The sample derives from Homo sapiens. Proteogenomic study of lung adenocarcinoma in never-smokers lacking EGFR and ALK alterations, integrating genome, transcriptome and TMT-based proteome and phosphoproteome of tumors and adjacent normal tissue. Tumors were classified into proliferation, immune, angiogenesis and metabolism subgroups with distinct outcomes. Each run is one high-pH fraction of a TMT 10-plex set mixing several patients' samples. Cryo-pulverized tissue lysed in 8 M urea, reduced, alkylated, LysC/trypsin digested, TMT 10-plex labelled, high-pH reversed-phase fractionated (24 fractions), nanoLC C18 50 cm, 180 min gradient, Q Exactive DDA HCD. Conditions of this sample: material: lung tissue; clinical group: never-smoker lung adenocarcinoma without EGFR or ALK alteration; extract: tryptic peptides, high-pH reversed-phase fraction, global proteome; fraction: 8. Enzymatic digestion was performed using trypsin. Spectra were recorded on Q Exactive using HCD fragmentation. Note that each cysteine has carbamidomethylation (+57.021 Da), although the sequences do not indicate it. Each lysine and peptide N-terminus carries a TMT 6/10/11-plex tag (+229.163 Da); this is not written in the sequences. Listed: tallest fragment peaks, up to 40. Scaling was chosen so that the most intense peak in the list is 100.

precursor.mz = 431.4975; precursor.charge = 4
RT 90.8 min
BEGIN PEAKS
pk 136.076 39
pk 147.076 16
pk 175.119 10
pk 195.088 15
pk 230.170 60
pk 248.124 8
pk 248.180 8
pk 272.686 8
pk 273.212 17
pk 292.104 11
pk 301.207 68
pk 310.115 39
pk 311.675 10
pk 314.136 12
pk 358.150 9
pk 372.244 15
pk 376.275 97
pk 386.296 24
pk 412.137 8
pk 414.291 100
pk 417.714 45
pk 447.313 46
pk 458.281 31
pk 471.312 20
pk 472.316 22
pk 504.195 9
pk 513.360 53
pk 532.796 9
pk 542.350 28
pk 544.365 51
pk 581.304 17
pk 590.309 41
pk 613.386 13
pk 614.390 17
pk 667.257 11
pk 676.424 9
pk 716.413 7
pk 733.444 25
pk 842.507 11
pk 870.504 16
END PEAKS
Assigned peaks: [(136.076, "Imm-Y"), (195.088, "internal-GH"), (230.170, "intact tag"), (272.686, "y3²⁺"), (273.212, "a1"), (301.207, "b1"), (310.115, "internal-HGD"), (358.150, "internal-YGH"), (376.275, "y1"), (386.296, "a2"), (414.291, "b2"), (447.313, "y2"), (513.360, "b3"), (532.796, "b8²⁺"), (544.365, "y3"), (581.304, "b9-H2O²⁺"), (590.309, "b9²⁺"), (676.424, "b4"), (716.413, "y5"), (733.444, "b5"), (842.507, "a6"), (870.504, "b6")]
Ranked matches:
1. ALVYGHHGDPAK (prob. 99%)
Elemental formula: C73[13C]8H125N19[15N]2O20
Calculated mass: 1721.9619 Da
Matched intensity: 72%
Backbone bonds with an ion: 11 of 11
Order not fixed by the main ion series: none